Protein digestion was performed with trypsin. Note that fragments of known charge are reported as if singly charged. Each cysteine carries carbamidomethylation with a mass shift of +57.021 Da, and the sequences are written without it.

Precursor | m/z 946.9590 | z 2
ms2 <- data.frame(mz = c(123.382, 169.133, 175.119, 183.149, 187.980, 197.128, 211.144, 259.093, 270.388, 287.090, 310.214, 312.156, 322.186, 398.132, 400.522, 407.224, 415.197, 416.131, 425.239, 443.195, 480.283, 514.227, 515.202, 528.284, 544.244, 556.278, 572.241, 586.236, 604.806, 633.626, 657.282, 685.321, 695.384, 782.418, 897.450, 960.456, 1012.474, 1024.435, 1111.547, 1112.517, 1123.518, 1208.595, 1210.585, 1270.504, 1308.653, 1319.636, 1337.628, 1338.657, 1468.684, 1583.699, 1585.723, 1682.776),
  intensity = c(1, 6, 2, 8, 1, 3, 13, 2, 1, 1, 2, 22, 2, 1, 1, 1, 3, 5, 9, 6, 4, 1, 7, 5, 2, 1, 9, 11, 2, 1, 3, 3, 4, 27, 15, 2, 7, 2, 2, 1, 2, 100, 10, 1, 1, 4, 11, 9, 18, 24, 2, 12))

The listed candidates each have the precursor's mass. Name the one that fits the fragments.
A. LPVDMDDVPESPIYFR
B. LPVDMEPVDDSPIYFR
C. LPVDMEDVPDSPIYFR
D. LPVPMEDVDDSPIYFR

B fits best.

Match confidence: firm
Annotation:
169.133: PV-CO internal
175.119: y1
183.149: a2
197.128: PV internal
211.144: b2
310.214: b3
312.156: PVD internal
322.186: y2
407.224: b4-H2O
425.239: b4
443.195: PVDM internal
528.284: a5
556.278: b5
572.241: PVDME internal
604.806: y10^2
685.321: b6
695.384: y5
782.418: y6
897.450: y7
1012.474: y8
1111.547: y9
1208.595: y10
1319.636: y11-H2O
1337.628: y11
1468.684: y12
1583.699: y13
1682.776: y14